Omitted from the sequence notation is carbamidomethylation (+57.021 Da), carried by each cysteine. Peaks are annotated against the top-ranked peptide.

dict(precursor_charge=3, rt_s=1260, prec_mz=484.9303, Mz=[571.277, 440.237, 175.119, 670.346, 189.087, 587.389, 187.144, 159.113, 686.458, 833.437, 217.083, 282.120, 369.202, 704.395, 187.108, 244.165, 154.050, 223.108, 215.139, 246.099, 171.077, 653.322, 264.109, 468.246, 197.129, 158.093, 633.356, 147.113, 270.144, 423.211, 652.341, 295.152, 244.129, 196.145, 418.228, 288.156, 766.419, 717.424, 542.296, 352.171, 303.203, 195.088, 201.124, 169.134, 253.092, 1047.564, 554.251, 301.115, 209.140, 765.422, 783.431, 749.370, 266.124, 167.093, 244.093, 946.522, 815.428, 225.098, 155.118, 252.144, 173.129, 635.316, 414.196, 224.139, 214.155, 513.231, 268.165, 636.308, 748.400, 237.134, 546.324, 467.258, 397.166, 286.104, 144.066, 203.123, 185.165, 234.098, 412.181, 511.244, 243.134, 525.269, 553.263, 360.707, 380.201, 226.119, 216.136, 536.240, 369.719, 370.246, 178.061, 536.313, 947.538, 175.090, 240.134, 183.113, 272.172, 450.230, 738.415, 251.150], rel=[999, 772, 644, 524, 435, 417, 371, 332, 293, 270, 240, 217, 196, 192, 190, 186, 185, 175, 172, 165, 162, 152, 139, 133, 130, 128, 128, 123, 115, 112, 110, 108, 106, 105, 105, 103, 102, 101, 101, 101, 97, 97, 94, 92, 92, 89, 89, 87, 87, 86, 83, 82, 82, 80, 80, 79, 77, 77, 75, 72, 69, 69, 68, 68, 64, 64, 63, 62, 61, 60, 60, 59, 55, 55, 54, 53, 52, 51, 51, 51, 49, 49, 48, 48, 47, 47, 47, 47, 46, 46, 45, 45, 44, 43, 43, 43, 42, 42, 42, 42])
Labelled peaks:
mz,ion
158.093,y1-NH3
175.119,y1
214.155,a2
224.139,b2-H2O
266.124,internal AGH
295.152,y2-NH3
301.115,internal DQG
352.171,y3-NH3
369.202,y3
370.246,b3
397.166,internal MAGH
414.196,internal DQGL
423.211,y4-NH3
440.237,y4
467.258,b4-H2O
468.246,b4-NH3
554.251,y5-NH3
571.277,y5
652.341,b6-H2O
653.322,b6-NH3
670.346,b6
765.422,b7-H2O
766.419,b7-NH3
783.431,b7
Putative peptide: QLKDQGLVMAGHR (0.98)
PTMs: none
Elemental formula: C61H105N21O18S
Intensity explained: 37%
Protein: Protein transport protein SEC61 subunit alpha (MMYC01_206530, A0A175VZ81)
Location: 393-405
Precursor neutral mass: 1451.769 Da

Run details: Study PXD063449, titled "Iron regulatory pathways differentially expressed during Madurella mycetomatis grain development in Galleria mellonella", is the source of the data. The sample was sourced from Madurella mycetomatis. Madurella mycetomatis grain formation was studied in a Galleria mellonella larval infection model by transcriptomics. Conditions of this sample: strain: MM55; material: mycelia; treatment: iron limitation; time: 7 days; medium: iron-deplete yeast nitrogen base with glucose and glutamine, pH 6.5; extract: SDS lysate, FASP tryptic digest. Digestion: trypsin. Fragmentation was carried out by HCD, with Q Exactive as the instrument.